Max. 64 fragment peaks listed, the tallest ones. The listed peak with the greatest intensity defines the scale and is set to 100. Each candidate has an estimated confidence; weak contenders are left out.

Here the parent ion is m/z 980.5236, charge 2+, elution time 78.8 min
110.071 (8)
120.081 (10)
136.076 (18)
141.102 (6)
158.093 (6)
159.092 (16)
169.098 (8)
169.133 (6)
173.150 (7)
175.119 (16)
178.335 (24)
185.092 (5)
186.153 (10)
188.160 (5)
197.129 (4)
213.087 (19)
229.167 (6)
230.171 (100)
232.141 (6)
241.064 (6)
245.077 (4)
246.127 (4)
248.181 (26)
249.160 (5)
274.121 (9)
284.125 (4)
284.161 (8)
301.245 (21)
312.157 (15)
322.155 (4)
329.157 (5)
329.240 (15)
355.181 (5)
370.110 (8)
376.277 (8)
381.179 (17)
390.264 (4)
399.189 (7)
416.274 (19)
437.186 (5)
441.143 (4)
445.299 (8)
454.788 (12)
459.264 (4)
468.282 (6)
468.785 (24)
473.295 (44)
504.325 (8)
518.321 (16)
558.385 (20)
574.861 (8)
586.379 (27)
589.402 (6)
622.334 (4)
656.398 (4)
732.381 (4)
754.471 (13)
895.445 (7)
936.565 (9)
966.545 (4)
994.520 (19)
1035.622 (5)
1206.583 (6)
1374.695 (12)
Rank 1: (tmt)-VSGLPAPDVSWYLNGR
Estimated confidence: high, 90%
PTMs: a TMT 6/10/11-plex tag on the N-terminus
Precursor error: -4.6 ppm
Explained intensity: 58%
Cleavages seen: 11 of 15
Organism: Homo sapiens
Measured neutral mass: 1959.033 Da
Residues whose order the peaks leave open: P5-A6, P7-D8, S10-W11, L13-N14
Peak identities:
136.076 → immonium Y
158.093 → y1-NH3
159.092 → immonium W
175.119 → y1
230.171 → intact tag
232.141 → y2
284.125 → internal-APD
301.245 → a1
312.157 → internal-PDV
329.157 → y3-NH3
329.240 → b1
381.179 → internal-PAPD
399.189 → internal-PDVS
416.274 → b2
437.186 → internal-SWY
445.299 → a3
459.264 → y4
473.295 → b3
558.385 → a4
586.379 → b4
622.334 → y5
754.471 → b6
895.445 → y7
966.545 → b8
994.520 → y8
1206.583 → y10
1374.695 → y12

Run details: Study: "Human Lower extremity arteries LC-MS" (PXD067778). Taxonomy: Homo sapiens. Recorded for this sample: material: lower extremity artery. Proteolysis: trypsin. Peptides were fragmented with HCD and the spectra were recorded on TripleTOF 5600.